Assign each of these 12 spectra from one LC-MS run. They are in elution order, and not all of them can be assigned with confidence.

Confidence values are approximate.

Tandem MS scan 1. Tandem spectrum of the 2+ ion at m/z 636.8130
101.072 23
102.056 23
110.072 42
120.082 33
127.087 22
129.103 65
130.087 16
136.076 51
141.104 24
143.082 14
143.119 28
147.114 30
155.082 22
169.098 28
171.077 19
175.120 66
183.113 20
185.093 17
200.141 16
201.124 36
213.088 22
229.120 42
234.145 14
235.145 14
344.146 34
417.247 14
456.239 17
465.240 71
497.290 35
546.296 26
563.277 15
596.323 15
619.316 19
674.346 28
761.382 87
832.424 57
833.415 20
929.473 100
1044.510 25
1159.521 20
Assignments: 175.12 -> y1, 417.25 -> y3, 546.30 -> y4, 674.35 -> y5, 761.38 -> y6, 832.42 -> y7, 929.47 -> y8, 465.24 -> y8++, 1044.51 -> y9, 1159.52 -> y10, 229.12 -> b2, 344.15 -> b3, 456.24 -> y8-H2O++, 201.12 -> a2, 141.10 -> int. PA-CO, 169.10 -> int. PA, 185.09 -> int. DP-CO, 213.09 -> int. DP, 101.07 -> imm Q, 102.06 -> imm E
What it could be:
1. LDDPASQEIER (99%)
Matched intensity: 60%

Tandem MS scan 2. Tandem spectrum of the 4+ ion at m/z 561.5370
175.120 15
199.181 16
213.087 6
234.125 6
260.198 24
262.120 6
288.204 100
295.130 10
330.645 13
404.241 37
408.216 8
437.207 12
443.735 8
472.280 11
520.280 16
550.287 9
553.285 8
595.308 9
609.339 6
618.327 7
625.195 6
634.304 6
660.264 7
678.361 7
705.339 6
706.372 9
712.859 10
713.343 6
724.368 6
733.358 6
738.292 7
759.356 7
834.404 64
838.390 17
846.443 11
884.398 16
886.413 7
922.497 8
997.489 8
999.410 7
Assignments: 260.20 -> y2, 472.28 -> y4, 609.34 -> y5, 724.37 -> y6, 884.40 -> y7, 997.49 -> y8, 408.22 -> b7++, 443.74 -> b8++, 550.29 -> b10++, 886.41 -> b15++, 199.18 -> a2
What it could be:
1. IIHGQHEAVNFIC[+57.0215]DHPDIK (99%)
Matched intensity: 22%

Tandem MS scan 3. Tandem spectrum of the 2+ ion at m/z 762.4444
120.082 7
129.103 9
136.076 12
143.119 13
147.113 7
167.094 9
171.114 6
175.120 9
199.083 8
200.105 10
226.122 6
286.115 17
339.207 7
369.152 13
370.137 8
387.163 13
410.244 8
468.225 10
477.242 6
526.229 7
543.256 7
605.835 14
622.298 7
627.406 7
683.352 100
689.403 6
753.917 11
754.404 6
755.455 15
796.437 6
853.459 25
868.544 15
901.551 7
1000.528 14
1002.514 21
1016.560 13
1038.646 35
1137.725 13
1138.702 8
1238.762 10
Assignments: 147.11 -> y1, 627.41 -> y5, 755.46 -> y6, 868.54 -> y7, 1038.65 -> y9, 1137.73 -> y10, 1238.76 -> y11, 286.12 -> b2, 387.16 -> b3, 543.26 -> b5, 129.10 -> y1-H2O, 369.15 -> b3-H2O, 370.14 -> b3-NH3, 468.23 -> b4-H2O, 526.23 -> b5-NH3, 753.92 -> p-NH3++
What it could be:
1. [+57.0215]-NNTVGLIQLNRPK (70%)

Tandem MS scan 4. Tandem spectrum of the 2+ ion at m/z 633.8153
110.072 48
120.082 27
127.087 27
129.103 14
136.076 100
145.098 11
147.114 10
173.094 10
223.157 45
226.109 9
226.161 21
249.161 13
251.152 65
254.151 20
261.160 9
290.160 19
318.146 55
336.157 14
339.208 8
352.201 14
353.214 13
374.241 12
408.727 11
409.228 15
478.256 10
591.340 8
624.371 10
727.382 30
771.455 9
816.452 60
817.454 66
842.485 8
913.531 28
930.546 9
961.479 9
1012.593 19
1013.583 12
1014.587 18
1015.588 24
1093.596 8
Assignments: 727.38 -> y6, 961.48 -> y8, 120.08 -> imm F
What it could be:
1. TGFSFPTQEPR (50%)

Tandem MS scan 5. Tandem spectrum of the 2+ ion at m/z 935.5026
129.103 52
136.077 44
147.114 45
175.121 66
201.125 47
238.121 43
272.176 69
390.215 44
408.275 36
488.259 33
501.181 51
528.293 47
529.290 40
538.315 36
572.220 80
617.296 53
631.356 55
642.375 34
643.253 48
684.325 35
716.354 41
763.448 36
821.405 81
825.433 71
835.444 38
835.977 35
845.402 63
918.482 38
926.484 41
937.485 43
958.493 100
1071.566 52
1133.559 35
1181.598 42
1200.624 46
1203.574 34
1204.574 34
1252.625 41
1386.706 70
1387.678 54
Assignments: 175.12 -> y1, 390.22 -> y4, 631.36 -> y7, 825.43 -> y8, 1181.60 -> y11, 1252.63 -> y12, 926.48 -> p-H2O++, 136.08 -> imm Y
What it could be:
1. LLYDLADQLH[+57.0215]AAVGASR (40%)

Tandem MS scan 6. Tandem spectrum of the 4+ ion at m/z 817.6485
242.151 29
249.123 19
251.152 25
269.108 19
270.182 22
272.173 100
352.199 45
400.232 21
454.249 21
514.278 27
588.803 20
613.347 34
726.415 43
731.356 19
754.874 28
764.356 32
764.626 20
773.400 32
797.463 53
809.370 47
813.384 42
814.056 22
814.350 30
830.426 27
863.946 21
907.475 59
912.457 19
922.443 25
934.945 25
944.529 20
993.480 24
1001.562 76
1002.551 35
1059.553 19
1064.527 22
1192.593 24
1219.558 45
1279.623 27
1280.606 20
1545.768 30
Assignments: 813.38 -> y6, 912.46 -> y7, 1059.55 -> y8, 934.95 -> y16++, 1219.56 -> y21++, 352.20 -> b3, 731.36 -> b6, 830.43 -> b7
What it could be:
1. TIHMTFVPDEEVGGHQGMELFVQRPEFH (90%)
Matched intensity: 19%

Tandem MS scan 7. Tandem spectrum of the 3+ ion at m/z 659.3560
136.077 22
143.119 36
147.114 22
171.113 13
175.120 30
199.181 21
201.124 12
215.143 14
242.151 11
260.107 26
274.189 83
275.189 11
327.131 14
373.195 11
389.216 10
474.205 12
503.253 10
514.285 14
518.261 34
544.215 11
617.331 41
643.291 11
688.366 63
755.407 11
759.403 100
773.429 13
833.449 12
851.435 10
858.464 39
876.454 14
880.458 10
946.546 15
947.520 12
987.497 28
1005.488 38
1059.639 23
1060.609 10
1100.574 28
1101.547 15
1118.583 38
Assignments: 175.12 -> y1, 274.19 -> y2, 389.22 -> y3, 518.26 -> y4, 617.33 -> y5, 688.37 -> y6, 759.40 -> y7, 858.46 -> y8, 876.45 -> b7, 1005.49 -> b8, 503.25 -> b8++, 1118.58 -> b9, 327.13 -> b3-H2O, 474.21 -> b4-H2O, 987.50 -> b8-H2O, 1100.57 -> b9-H2O, 1101.55 -> b9-NH3, 143.12 -> int. VA-CO, 171.11 -> int. VA, 242.15 -> int. VAA
What it could be:
1. ESQFLK[+14.0157]EELVAAVEDVR (60%)
2. ESQFLKE[+14.0157]ELVAAVEDVR (20%)
Same sequence; the site is what is uncertain.

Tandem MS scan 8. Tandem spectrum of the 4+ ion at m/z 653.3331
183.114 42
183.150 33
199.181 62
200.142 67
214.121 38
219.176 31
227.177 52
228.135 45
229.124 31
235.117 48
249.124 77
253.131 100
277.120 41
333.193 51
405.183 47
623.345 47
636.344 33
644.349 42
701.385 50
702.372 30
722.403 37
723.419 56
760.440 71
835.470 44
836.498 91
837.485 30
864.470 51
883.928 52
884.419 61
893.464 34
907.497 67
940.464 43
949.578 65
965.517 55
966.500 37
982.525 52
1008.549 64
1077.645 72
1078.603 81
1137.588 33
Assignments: 253.13 -> y2, 883.93 -> y15++, 940.46 -> y16++, 277.12 -> b2, 405.18 -> b3, 249.12 -> a2
What it could be:
1. FEQVNLLDSNAVHHIIHDFQPH (60%)

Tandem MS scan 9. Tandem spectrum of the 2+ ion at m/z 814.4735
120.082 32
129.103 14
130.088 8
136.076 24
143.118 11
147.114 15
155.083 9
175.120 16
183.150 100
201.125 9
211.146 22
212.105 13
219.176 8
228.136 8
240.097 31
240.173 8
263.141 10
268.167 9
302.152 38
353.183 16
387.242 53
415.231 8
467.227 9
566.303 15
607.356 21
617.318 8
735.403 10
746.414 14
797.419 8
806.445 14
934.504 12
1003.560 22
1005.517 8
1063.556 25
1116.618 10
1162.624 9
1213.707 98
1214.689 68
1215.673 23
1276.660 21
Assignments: 147.11 -> y1, 746.41 -> y6, 1003.56 -> y9, 1213.71 -> y11, 607.36 -> y11++, 302.15 -> b3, 415.23 -> b4, 129.10 -> y1-H2O, 130.09 -> y1-NH3, 387.24 -> a4, 268.17 -> int. GPI, 120.08 -> imm F
What it could be:
1. FGPIPLGSLGWK[+27.9949]TVK (35%)

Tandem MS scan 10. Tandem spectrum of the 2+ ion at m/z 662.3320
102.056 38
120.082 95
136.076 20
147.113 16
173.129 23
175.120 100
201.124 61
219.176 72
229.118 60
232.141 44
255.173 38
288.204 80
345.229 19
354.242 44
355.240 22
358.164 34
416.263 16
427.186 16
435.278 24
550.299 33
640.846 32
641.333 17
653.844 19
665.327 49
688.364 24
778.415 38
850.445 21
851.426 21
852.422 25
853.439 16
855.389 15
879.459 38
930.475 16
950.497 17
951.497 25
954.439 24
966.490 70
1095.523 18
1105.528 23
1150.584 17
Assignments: 175.12 -> y1, 435.28 -> y3, 550.30 -> y4, 665.33 -> y5, 778.42 -> y6, 879.46 -> y7, 966.49 -> y8, 1095.52 -> y9, 229.12 -> b2, 358.16 -> b3, 427.19 -> b4-H2O, 201.12 -> a2, 102.06 -> imm E, 120.08 -> imm F
What it could be:
1. [+27.9949]-SIESTLDDLFR (80%)
2. S[+27.9949]IESTLDDLFR (5%)
Same sequence; the site is what is uncertain.

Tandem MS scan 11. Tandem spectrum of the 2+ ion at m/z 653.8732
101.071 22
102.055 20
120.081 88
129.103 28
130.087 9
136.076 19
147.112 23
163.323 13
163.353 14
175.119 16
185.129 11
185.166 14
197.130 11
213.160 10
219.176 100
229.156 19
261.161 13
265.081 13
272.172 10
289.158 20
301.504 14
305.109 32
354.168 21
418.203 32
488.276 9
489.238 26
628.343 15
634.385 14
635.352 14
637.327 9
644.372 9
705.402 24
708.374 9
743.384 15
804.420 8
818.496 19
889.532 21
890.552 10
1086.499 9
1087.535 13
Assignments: 147.11 -> y1, 634.39 -> y6, 705.40 -> y7, 818.50 -> y8, 889.53 -> y9, 305.11 -> b2, 418.20 -> b3, 489.24 -> b4, 129.10 -> y1-H2O, 130.09 -> y1-NH3, 102.06 -> imm E, 120.08 -> imm F
What it could be:
1. [+27.9949]-EFLALASSSLLK (90%)
Matched intensity: 42%

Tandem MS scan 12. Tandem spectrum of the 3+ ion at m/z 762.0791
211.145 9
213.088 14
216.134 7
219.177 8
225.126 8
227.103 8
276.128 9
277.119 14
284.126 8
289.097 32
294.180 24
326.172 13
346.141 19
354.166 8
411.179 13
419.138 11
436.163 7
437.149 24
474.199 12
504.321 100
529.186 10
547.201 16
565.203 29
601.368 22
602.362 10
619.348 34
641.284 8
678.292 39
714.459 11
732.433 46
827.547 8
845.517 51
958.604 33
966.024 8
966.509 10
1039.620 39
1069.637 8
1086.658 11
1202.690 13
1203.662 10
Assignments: 601.37 -> y5, 714.46 -> y6, 827.55 -> y7, 1039.62 -> y9, 1202.69 -> y10, 966.02 -> y17++, 225.13 -> b2, 354.17 -> b3, 411.18 -> b4, 326.17 -> a3
What it could be:
1. [+27.9949]-VPEGLEDVSKYPDLIAELLR (35%)

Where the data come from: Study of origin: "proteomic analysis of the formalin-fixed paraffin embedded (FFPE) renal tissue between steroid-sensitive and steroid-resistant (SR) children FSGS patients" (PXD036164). The material is from Homo sapiens. Sample conditions: material: kidney biopsy, formalin-fixed paraffin-embedded; clinical group: focal segmental glomerulosclerosis (children). The protease here was trypsin. Data were collected with HCD fragmentation on Q Exactive HF.